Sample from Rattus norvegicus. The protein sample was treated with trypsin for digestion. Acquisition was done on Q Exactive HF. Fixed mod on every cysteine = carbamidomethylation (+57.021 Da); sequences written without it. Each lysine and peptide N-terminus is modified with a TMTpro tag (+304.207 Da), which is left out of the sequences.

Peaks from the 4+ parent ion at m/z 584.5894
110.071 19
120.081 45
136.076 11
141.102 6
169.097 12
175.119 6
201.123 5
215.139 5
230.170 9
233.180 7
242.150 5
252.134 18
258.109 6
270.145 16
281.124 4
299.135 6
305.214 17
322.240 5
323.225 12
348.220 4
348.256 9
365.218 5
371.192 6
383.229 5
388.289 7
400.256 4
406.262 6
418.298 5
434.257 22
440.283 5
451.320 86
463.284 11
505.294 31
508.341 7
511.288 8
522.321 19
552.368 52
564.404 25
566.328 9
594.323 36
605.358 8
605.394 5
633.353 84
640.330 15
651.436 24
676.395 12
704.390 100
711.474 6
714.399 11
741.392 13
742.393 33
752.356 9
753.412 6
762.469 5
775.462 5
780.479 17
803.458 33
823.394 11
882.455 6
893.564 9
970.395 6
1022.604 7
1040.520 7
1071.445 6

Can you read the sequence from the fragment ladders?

The 4+ precursor ion, m/z 584.5894, has neutral mass 2334.328 Da.

In the y series, reading runs from the C-terminus and begins at water plus a proton (19.018):
y1 451.320: +432.302 = K(+304.21)
y2 552.368: +101.048 = T
y3 651.436: +99.068 = V
y4 780.479: +129.043 = E
y5 893.564: +113.085 = L/I
y6 1022.604: +129.040 = E
Mass difference, last y ion to MH+: 1312.73 = an unresolved gap

b ladder (N-terminus first), start = proton (1.007):
b1 434.257: +433.250 = E with the terminal +304.21
b2 505.294: +71.037 = A
b3 633.353: +128.059 = Q
b4 704.390: +71.037 = A
b5 803.458: +99.068 = V

The complement of y 1022.604 lies 510.28 from b 803.458: an unresolved gap

Together the steps give EAQAV[510.28]ELEVTK, with each open stretch written as its mass. Read L as L or I.

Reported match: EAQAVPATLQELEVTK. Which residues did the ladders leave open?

510.28 Da is PATLQ, whose residues add up to 510.280.
Its calculated mass is 2334.329 Da, and the precursor gives 2334.328.

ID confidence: 99%
Assignments: {"141.102": "PA-CO internal", "169.097": "PA internal", "201.123": "VT internal", "215.139": "TL internal", "242.150": "LQ internal", "252.134": "PAT-H2O internal", "258.109": "QE internal", "270.145": "PAT internal", "305.214": "whole tag", "371.192": "LQE internal", "383.229": "PATL internal", "406.262": "a1", "434.257": "b1", "451.320": "y1", "505.294": "b2", "511.288": "PATLQ internal", "552.368": "y2", "605.358": "a3", "633.353": "b3", "640.330": "PATLQE internal", "651.436": "y3", "676.395": "a4", "704.390": "b4", "762.469": "y4-H2O", "775.462": "a5", "780.479": "y4", "803.458": "b5", "893.564": "y5", "1022.604": "y6"}